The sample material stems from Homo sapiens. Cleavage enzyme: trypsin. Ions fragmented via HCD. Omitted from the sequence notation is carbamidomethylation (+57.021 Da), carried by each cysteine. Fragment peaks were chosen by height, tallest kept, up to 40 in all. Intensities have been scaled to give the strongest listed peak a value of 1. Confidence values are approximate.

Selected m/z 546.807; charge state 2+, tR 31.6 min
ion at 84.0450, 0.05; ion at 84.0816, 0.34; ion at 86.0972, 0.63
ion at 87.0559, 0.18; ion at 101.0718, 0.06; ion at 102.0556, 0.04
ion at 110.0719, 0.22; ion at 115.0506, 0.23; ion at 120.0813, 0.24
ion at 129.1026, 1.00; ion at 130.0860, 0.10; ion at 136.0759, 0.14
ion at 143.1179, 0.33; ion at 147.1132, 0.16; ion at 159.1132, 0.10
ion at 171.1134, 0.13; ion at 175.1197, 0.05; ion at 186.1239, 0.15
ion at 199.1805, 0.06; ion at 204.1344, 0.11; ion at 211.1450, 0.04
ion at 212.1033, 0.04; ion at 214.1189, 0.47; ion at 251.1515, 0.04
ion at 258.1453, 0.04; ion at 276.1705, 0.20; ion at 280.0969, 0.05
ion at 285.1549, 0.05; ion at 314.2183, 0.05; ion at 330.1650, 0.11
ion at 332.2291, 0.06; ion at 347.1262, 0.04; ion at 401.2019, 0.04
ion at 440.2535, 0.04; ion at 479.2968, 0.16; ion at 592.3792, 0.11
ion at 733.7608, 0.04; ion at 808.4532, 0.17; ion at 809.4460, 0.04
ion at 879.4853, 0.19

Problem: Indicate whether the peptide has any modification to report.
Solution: Yes. Modification entry: carbamylation on the N-terminus.

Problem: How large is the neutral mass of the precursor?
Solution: 1091.599 Da, from (m/z − 1.00728) × 2.

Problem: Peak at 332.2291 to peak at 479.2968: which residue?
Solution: The interval measures 147.0677 and matches phenylalanine (F), residue mass 147.0684.

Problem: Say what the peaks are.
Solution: 147.1132: y1+ +K; 204.1344: y2+ +G; 332.2291: y3+ +K; 479.2968: y4+ +F; 592.3792: y5+ +I; 808.4532: y7+ +SE; 879.4853: y8+ +A; 440.2535: y8++; 115.0506: b1+ +[Carbamyl]-A; 214.1189: b2+ +V; 285.1549: b3+ +A; 129.1026: y1-H2O+; 130.0860: y1-NH3+; 314.2183: y3-H2O+; 87.0559: a1+; 186.1239: a2+; 143.1179: internal-VA-CO; 171.1134: internal-VA; 258.1453: internal-VAS; 276.1705: internal-FK; 330.1650: internal-SEI; 401.2019: internal-ASEI; 84.0450: immonium E-H2O; 84.0816: immonium K-NH3; 86.0972: immonium L/I; 102.0556: immonium E; 120.0813: immonium F

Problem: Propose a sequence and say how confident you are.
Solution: [Carbamyl]-AVASEIFKGK
Confidence: firm, 99%

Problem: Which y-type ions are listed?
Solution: y1, y2, y3, y4, y5, y7 and y8.

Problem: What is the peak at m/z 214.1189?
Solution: The peak at m/z 214.1189 is assigned to b2+, which represents the first 2 residues (AV), charge 1+.

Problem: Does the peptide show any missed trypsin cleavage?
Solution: The sequence shows 1: after K8.